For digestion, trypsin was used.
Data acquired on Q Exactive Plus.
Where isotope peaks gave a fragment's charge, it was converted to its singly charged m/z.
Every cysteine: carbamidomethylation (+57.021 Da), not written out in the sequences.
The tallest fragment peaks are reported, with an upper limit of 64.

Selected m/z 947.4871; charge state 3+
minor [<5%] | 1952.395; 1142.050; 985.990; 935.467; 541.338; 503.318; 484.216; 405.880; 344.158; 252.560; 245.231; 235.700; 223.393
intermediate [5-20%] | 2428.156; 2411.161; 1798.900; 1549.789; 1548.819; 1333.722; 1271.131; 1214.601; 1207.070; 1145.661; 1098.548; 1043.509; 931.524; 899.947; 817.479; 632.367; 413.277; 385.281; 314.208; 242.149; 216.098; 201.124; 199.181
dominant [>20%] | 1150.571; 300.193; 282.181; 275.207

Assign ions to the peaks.
275.207: y2, 503.318: y4, 632.367: y5, 817.479: y7, 931.524: y8, 1145.661: y10, 1333.722: y12, 1548.819: y14, 1798.900: y16, 899.947: y16++, 935.467: y17++, 985.990: y18++, 1150.571: y21++, 2428.156: y22, 1214.601: y22++, 1271.131: y23++, 300.193: b3, 413.277: b4, 541.338: b5, 1098.548: y20-NH3++, 1142.050: y21-NH3++, 2411.161: y22-NH3, 282.181: b3-H2O, 385.281: a4, 201.124: int SL, 216.098: int QS, 242.149: int LQ, 314.208: int SLL, 344.158: int QSQ

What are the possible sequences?
1. VSLLQSQNTASYSQGMTLNGKELDKK [99%]

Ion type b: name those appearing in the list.
b3, b4 and b5.